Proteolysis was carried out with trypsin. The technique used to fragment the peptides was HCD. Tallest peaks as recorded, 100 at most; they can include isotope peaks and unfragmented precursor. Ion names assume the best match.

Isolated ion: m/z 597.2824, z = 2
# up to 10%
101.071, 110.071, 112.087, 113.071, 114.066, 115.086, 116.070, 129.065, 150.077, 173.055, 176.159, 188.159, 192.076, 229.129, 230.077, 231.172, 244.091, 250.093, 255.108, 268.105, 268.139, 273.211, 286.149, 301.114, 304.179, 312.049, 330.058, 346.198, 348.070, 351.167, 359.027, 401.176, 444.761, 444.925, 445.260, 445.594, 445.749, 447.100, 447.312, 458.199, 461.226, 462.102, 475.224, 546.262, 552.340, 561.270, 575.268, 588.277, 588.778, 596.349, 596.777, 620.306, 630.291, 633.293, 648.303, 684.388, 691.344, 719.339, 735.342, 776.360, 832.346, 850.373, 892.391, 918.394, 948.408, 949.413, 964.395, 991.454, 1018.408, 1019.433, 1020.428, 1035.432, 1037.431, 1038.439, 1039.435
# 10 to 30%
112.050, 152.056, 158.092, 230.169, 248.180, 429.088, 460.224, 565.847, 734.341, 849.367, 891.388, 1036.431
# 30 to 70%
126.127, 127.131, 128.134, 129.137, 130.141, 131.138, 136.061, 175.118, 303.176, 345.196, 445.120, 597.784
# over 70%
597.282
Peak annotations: y1 175.118 | y3 303.176 | y5 475.224 | y6 546.262 | y7 633.293 | y8 734.341 | y9 849.367 | b1 345.196 | b2 460.224 | b3 561.270 | b4 648.303 | b5 719.339 | b6 776.360 | b7 891.388 | b8 948.408 | y1-NH3 158.092 | y2-NH3 229.129 | y3-NH3 286.149 | y4-NH3 401.176 | y5-NH3 458.199 | y9-NH3 832.346 | b4-H2O 630.291 | a4 620.306 | a5 691.344 | precursor-H2O^2+ 588.277 | precursor^2+ 597.282 | int. AG-CO 101.071 | int. AG 129.065 | int. GD 173.055 | int. GDG 230.077 | int. AGD 244.091 | int. AGDG 301.114 | imm(R-NH3) 112.087 | tag ion 230.169 | reporter ion 126.127 | reporter ion 127.131 | reporter ion 128.134 | reporter ion 129.137 | reporter ion 130.141 | reporter ion 131.138 | tag ion isotope 231.172 | y3 isotope 304.179 | b1 isotope 346.198 | b2 isotope 461.226 | precursor-H2O^2+ isotope 588.778 | precursor^2+ isotope 597.784 | y8 isotope 735.342 | y9 isotope 850.373 | b7 isotope 892.391 | b8 isotope 949.413
Likeliest peptide: [TMT6plex]-N[Deamidated]DTSAGDGAR, probability 90%
Molecular formula: C43[13C]4H77N14[15N]O21 | Theoretical neutral mass: 1192.5523 Da | Share of listed intensity explained: 67% | Cleavages seen: 9 of 9 | Neutral mass: 1192.550 Da | Residues the ladder does not order: none